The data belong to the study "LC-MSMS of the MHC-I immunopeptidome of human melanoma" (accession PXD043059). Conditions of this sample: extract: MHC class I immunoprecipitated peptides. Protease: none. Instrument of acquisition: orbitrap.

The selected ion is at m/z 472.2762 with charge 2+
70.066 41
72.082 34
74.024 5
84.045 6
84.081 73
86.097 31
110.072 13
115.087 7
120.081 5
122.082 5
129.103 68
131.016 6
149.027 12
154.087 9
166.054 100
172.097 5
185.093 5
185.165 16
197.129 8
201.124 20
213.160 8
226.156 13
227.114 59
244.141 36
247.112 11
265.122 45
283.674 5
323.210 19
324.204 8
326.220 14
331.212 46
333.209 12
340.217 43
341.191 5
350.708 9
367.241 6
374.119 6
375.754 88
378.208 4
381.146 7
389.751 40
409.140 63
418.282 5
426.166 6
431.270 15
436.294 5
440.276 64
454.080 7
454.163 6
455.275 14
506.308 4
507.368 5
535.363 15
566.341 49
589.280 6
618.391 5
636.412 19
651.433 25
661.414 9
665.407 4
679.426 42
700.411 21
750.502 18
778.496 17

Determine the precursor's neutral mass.
942.538 Da; that is (m/z − 1.00728) times 2.

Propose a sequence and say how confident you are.
SRPPKLVM(+15.99)
Certainty: near certain

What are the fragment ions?
m/z 70.066: immonium P
m/z 72.082: immonium V
m/z 84.081: immonium K-NH3
m/z 86.097: immonium L/I
m/z 166.054: y1
m/z 185.165: int LV-CO
m/z 201.124: y2-CH4SO
m/z 213.160: int LV
m/z 226.156: int PK
m/z 227.114: b2-NH3
m/z 244.141: b2
m/z 247.112: y2-H2O
m/z 265.122: y2
m/z 283.674: b5++
m/z 323.210: int PPK
m/z 331.212: b6-H2O++
m/z 340.217: b6++
m/z 341.191: b3
m/z 350.708: y6++
m/z 378.208: y3
m/z 389.751: b7++
m/z 436.294: int PPKL
m/z 440.276: parent-CH4SO++
m/z 535.363: int PPKLV
m/z 566.341: b5
m/z 636.412: y6-CH4SO
m/z 651.433: a6
m/z 661.414: b6-H2O
m/z 679.426: b6
m/z 700.411: y6
m/z 750.502: a7
m/z 778.496: b7